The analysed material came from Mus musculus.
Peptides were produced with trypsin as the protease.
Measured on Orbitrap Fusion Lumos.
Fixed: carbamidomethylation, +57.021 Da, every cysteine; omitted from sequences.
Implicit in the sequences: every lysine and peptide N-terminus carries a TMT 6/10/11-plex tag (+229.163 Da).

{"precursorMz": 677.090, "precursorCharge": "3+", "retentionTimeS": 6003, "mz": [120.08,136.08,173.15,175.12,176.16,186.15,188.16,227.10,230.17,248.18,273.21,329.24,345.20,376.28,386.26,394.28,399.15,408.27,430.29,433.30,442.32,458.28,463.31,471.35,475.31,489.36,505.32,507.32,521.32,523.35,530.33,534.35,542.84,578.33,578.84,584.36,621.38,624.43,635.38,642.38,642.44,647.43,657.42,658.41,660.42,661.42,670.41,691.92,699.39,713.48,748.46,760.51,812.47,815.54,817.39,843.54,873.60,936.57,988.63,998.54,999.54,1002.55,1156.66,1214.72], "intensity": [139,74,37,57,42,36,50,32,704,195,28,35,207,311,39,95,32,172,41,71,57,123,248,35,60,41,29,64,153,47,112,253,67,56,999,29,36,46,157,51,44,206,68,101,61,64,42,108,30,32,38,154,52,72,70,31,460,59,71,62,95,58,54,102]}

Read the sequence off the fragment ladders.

The neutral mass of the precursor (m/z 677.090, 3+) is 2028.248 Da.

Reading from the C-terminal end, the y series starts at water plus a proton (19.018):
y1 376.28: +357.26 = K(+229.16)
y2 463.31: +87.03 = S
y3 534.35: +71.04 = A
y4 647.43: +113.08 = L/I
y5 760.51: +113.08 = L/I
y6 873.60: +113.09 = L/I
y7 988.63: +115.03 = a gap consistent with D
y9 1214.72: +226.09 = possibly E + P
Spacing between the final y ion and MH+: 814.54 = a stretch of undetermined residues

Here is the b series, read from the N-terminus and starting from a proton (1.007):
b1 345.20: +344.19 = D with the terminal +229.16
b2 458.28: +113.08 = L/I
b3 815.54: +357.26 = K(+229.16)
b? 1156.66: +341.12 = a stretch of undetermined residues

Sequence with mass gaps: DLK{226.09}{115.03}LLLASK. Any L could be I.

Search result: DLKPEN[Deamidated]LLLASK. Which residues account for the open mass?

226.09: PE, 226.095 by calculation
115.03: N[Deamidated], 115.027 by calculation
The whole peptide comes to 2028.244 Da, against 2028.248 measured.

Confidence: almost certain
Peak labels: b6^2 = 578.84, whole tag = 230.17, y6 = 873.60, y1 = 376.28, y3 = 534.35, y2 = 463.31, b1 = 345.20, y4 = 647.43, b3^2 = 408.27, b7^2 = 635.38, y5 = 760.51, b5^2 = 521.32, b2 = 458.28, b8^2 = 691.92, y9 = 1214.72, b3 = 815.54, y7 = 988.63, b6 = 1156.66, a2 = 430.29, b9^2 = 748.46, internal LK = 471.35, internal PE = 227.10, internal KPEN[Deamidated] = 699.39, internal KPE = 584.36